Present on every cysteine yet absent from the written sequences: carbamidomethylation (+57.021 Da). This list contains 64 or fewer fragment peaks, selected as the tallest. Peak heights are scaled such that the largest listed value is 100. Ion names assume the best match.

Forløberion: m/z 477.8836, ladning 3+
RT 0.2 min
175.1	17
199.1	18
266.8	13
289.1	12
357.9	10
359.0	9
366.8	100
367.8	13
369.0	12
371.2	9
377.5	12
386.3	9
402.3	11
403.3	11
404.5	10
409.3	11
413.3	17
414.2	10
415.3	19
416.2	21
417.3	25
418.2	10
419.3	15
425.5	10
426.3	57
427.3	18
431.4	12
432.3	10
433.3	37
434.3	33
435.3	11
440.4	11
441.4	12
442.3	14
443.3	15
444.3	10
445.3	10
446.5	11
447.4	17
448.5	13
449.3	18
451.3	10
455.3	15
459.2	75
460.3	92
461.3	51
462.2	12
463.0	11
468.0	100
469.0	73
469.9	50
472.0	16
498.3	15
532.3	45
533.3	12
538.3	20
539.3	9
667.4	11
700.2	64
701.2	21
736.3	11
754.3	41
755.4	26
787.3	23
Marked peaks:
175.1,y1
199.1,a2
289.1,y2
366.8,y6++
417.3,y3
468.0,y8++
498.3,b4
532.3,y4
533.3,y4 iso1
700.2,b6
701.2,b6 iso1
787.3,b7
ID: [Gln->pyro-Glu]-QDRDSDSLDKNR
Confidence: near certain, 99%
Other possibilities: none
Elemental formula: C55H90N20O25
Precursor error: -6.7 ppm
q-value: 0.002
Observed mass: 1430.629 Da
Residues the ladder does not order: Q1-D4, S5-D6

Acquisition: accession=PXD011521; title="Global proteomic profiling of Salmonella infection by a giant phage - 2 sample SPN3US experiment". The proteins were cleaved with trypsin. The measurements were made on LTQ Orbitrap Velos. Fragment m/z values are accurate only to about 0.5.